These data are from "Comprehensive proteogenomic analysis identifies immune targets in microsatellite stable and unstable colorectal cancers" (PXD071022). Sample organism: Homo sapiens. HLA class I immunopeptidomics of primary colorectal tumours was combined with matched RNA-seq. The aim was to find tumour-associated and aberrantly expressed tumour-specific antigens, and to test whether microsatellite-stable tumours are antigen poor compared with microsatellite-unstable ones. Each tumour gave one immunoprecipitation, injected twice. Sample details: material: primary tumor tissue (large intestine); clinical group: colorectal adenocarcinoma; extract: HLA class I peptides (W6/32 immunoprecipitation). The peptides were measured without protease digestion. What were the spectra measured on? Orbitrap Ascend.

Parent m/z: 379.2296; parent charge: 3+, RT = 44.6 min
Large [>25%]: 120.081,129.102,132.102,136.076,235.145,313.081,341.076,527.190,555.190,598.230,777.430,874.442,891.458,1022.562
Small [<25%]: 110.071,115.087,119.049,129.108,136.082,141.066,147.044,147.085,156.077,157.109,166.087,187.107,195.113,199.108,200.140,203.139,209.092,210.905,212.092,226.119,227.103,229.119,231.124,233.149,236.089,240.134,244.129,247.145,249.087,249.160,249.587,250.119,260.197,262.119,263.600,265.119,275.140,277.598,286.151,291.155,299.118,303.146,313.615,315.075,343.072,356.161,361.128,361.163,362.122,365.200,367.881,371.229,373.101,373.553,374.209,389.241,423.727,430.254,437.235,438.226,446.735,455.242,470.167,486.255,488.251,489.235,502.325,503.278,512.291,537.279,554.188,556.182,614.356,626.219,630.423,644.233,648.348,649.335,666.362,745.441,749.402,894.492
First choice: KYVDKLEKI [99%]
Modifications: none | Theoretical neutral mass: 1134.6649 Da | Precursor mass error: +1.9 ppm | Bond coverage: 6 of 8 | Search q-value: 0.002 | From protein: Ubiquitin carboxyl-terminal hydrolase 5 (USP5, P45974)
Ion assignments: [(132.102, "y(1)"), (136.076, "imm Y"), (260.197, "y(2)"), (275.140, "b(2)-NH3"), (371.229, "y(3)-H2O"), (373.553, "prec-NH3+++"), (374.209, "b(3)-NH3"), (389.241, "y(3)"), (488.251, "b(4)-H2O"), (489.235, "b(4)-NH3"), (502.325, "y(4)"), (630.423, "y(5)"), (745.441, "y(6)")]